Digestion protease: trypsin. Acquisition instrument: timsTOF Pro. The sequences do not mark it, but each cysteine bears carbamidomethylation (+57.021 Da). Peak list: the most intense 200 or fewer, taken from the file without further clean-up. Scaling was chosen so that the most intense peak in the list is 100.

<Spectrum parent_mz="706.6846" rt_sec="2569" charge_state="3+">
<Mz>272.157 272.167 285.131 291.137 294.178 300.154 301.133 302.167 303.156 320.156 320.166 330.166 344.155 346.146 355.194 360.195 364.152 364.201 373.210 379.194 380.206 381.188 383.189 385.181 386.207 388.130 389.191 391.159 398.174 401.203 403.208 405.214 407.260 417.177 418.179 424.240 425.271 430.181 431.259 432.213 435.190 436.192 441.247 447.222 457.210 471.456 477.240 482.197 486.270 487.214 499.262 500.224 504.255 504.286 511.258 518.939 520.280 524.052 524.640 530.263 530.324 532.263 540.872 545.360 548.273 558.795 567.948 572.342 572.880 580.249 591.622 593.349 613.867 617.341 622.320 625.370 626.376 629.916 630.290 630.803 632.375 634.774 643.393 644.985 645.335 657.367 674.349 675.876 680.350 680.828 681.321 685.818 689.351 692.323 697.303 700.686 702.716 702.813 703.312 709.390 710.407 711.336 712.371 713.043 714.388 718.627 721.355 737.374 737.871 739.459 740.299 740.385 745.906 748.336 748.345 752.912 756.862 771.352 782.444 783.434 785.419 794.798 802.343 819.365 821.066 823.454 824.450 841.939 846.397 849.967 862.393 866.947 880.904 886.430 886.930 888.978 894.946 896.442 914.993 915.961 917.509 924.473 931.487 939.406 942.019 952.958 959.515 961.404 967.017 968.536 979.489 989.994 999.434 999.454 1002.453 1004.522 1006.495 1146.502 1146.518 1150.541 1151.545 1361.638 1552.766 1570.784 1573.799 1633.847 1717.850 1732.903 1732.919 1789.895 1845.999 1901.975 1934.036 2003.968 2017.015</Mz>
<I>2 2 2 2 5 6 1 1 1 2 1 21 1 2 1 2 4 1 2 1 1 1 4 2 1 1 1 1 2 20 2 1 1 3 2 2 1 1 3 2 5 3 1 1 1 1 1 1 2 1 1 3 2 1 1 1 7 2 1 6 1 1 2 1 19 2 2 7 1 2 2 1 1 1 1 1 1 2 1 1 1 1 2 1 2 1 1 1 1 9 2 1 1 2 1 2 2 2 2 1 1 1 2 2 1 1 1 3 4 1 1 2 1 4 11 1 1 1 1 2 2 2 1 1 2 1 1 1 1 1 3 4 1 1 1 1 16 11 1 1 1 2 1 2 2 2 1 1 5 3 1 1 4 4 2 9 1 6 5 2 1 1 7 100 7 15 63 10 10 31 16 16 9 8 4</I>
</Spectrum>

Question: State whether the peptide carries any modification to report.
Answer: No, none.

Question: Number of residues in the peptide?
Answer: 19 residues.

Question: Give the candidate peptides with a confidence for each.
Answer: TDIAFPITIFHNPACGTSR (0.99)

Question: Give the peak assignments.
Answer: 580.249: y5, 748.345: y7 +PA, 862.393: y8 +N, 999.434: y9 +H, 500.224: y9(2+), 1146.518: y10 +F, 680.828: y12(2+) +TI, 737.374: y13(2+) +I, 1570.784: y14 +P, 1717.850: y15 +F, 894.946: y16(2+) +A, 1901.975: y17 +I, 2017.015: y18 +D, 330.166: b3 +TDI, 401.203: b4 +A, 548.273: b5 +F, 645.335: b6 +P, 1552.766: y14-H2O, 886.430: y16-NH3(2+), 383.189: b4-H2O, 530.263: b5-H2O, 302.167: a3, 373.210: a4, 520.280: a5, 700.686: precursor-H2O(3+), 300.154: internal DIA, 447.222: internal DIAF, 572.342: internal PITIF, 737.871: y13(2+)+i, 886.930: y16-NH3(2+)+i

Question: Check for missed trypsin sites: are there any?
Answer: None present.